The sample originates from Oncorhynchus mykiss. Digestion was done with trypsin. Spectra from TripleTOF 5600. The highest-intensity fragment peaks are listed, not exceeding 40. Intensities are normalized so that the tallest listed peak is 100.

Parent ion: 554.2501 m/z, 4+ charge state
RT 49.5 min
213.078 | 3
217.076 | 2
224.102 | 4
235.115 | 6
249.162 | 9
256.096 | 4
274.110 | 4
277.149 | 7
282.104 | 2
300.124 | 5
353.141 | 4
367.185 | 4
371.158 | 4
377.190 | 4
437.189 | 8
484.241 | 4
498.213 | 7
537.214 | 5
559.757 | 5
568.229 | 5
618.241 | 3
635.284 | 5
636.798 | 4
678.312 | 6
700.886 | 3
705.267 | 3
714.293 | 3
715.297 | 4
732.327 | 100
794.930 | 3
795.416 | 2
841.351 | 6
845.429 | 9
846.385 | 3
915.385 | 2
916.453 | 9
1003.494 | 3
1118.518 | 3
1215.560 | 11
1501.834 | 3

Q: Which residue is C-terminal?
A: R = arginine.

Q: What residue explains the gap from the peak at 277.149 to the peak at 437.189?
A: Subtraction gives 160.040, which matches the residue mass of cysteine (C) with carbamidomethylation (160.031).

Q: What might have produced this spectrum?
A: YIC(+57.02)PSGYTGPDSAIPHC(+57.02)YR - confident, 99%

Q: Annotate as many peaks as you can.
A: 249.162 (a2); 277.149 (b2); 371.158 (int(TGPD)); 437.189 (b3); 484.241 (int(PDSAI)); 498.213 (y3); 559.757 (y9++); 618.241 (y4-NH3); 635.284 (y4); 636.798 (y11++); 678.312 (y12-H2O++); 715.297 (y5-NH3); 732.327 (y5); 841.351 (b7); 845.429 (y6); 916.453 (y7); 1003.494 (y8); 1118.518 (y9); 1215.560 (y10)

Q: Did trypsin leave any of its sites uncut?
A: None present.

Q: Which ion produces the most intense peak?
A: m/z 732.327 = y5; the last 5 residues (PHCYR), charge 1+.

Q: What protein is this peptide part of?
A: C-type lectin domain-containing protein (LOC110491340, A0A060XZ77), residues 28 to 46.

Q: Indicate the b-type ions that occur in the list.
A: b2, b3 and b7.